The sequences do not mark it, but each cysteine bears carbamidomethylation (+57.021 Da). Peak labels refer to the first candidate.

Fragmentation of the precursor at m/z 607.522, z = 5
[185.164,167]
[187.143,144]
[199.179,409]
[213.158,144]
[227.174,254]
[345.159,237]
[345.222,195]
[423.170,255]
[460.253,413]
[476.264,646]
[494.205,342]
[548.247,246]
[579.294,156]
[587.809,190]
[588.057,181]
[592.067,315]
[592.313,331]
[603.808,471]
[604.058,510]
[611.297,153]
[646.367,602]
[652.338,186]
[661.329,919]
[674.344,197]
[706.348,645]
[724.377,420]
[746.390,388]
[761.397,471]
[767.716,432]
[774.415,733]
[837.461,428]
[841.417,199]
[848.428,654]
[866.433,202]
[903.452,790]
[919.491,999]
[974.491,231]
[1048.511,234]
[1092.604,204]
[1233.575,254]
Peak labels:
199.179 a2
227.174 b2
706.348 y11^2
841.417 y14^2
903.452 y23^3
1092.604 b10
Proposed sequence: ILVLVSHSQDFLNGVCTNIIHM(+15.99)HNKK, low
Observed mass: 3032.574 Da
Likely co-fragmented peptide: RFDEILEASDGIMVAR/3 at m/z 607.98, with y3 345.222, y4 476.264, b4 548.247, y6 646.367, b5 661.329, y7 761.397, b6 774.415, y8 848.428, b8 974.491, y10 1048.511, b11 1233.575

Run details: Taxon: Mus musculus. Experimental condition: material: tibialis anterior muscle (pooled); extract: diGly (K-ε-GG) ubiquitin remnant peptide enrichment. Cleaved with trypsin. Recorded with HCD fragmentation (instrument: Orbitrap Fusion Lumos).